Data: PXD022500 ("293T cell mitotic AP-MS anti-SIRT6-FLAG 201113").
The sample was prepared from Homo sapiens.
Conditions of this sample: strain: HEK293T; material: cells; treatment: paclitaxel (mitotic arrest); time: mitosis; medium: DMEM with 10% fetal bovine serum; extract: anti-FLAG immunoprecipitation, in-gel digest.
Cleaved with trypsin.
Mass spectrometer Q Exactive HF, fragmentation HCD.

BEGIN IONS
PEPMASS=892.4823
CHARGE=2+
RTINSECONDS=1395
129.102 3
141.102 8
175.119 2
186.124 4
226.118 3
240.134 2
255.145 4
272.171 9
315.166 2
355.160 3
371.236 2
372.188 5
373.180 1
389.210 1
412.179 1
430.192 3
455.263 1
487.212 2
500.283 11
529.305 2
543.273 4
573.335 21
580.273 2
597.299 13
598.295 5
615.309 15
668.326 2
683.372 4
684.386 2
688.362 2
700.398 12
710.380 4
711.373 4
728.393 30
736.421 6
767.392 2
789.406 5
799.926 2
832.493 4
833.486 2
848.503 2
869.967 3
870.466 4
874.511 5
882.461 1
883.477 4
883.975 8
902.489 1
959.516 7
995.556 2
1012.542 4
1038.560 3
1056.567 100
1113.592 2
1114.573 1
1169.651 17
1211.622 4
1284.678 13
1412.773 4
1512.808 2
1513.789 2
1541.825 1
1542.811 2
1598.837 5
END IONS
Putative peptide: [Carbamidomethyl]-KGEKDIPGLTDTTVPR 80%; else K[Carbamidomethyl]GEKDIPGLTDTTVPR 5%
Too few site-determining ions to place the modification firmly.
Protein match: Small ribosomal subunit protein eS6 (RPS6, P62753)
Interpreted peaks for the first candidate: 1056.567 y10+ | 728.393 b6+ | 573.335 y5+ | 1169.651 y11+ | 615.309 b5+ | 1284.678 y12+ | 597.299 b5-H2O+ | 700.398 a6+ | 500.283 b4+ | 272.171 y2+ | 883.975 parent-NH3++ | 959.516 y9+ | 1598.837 y15+ | 789.406 y7+ | 372.188 b3+ | 186.124 b1+ | 883.477 parent-H2O++ | 1211.622 b11+ | 1412.773 y13+ | 711.373 b6-NH3+ | 255.145 y2-NH3+ | 710.380 b6-H2O+ | 226.118 b2-NH3+ | 1038.560 y10-H2O+ | 355.160 b3-NH3+ | 430.192 int(GEKD) | 688.362 y6+ | 175.119 y1+ | 315.166 int(GEK) | 371.236 y3+ | 995.556 b9+ | 799.926 y15++ | 902.489 y8+ | 455.263 y4-NH3+ | 1541.825 y14+ | 882.461 b8+